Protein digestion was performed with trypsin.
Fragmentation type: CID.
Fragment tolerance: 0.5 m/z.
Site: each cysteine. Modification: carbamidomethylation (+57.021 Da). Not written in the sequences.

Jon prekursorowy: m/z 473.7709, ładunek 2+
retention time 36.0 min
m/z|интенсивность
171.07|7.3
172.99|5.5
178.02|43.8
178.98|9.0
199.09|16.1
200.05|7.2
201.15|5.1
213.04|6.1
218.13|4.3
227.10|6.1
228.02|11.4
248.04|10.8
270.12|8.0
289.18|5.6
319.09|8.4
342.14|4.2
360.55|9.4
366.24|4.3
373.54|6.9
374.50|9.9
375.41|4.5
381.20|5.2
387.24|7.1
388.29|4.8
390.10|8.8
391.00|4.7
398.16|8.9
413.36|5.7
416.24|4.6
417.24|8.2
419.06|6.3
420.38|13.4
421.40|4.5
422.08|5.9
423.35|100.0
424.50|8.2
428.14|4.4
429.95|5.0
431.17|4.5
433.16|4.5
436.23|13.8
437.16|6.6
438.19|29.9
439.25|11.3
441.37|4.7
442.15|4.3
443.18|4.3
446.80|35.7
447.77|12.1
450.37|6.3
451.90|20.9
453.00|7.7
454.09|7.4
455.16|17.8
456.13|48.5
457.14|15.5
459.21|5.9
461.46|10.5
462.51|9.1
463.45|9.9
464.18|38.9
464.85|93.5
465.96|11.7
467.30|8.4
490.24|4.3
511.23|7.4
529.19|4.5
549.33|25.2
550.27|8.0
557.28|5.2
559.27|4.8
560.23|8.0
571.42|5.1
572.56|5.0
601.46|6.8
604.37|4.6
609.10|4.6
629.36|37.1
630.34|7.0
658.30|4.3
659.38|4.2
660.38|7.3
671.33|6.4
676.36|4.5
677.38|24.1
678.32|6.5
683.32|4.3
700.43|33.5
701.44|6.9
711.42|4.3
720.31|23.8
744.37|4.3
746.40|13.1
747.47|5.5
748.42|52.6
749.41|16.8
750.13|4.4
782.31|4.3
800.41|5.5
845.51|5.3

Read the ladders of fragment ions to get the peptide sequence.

For precursor m/z 473.7709 and charge 2+: neutral mass 945.527 Da.

y series, read from the C-terminus, starting from water plus a proton (19.018):
y2 218.13: +199.11 = perhaps A + K/Q (order unknown)
y3 289.18: +71.05 = A
y4 436.23: +147.05 = F
y5 549.33: +113.10 = L/I
y6 677.38: +128.05 = K/Q
y7 748.42: +71.04 = A
y8 845.51: +97.09 = P
Difference between MH+ and the last y ion: 101.02 = T

b ladder, starting at 1.007 for a proton, read from the N-terminus:
b2 199.09: +198.08 = perhaps P + T, or V + V (order unknown)
b3 270.12: +71.03 = A
b4 398.16: +128.04 = K/Q
b5 511.23: +113.07 = L/I
b6 658.30: +147.07 = F
b8 800.41: +142.11 = tentatively A + A
Delta (MH+ - H2O - last b): 128.11 = K/Q

b 800.41 plus y 218.13 differs from the neutral mass plus two protons by 71.00 = A

Sequence matched: TPAQLFAAK (theoretical mass 945.528 Da). The ladders do not distinguish L from I or K from Q.

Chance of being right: 99%
Fragment assignments:
218.13	y2
289.18	y3
436.23	y4
549.33	y5
677.38	y6
748.42	y7
845.51	y8
423.35	y8++
199.09	b2
270.12	b3
398.16	b4
511.23	b5
658.30	b6
800.41	b8
660.38	y6-NH3
381.20	b4-NH3
711.42	b7-H2O
171.07	a2
464.85	precursor-H2O++
550.27	y5 iso1
678.32	y6 iso1
749.41	y7 iso1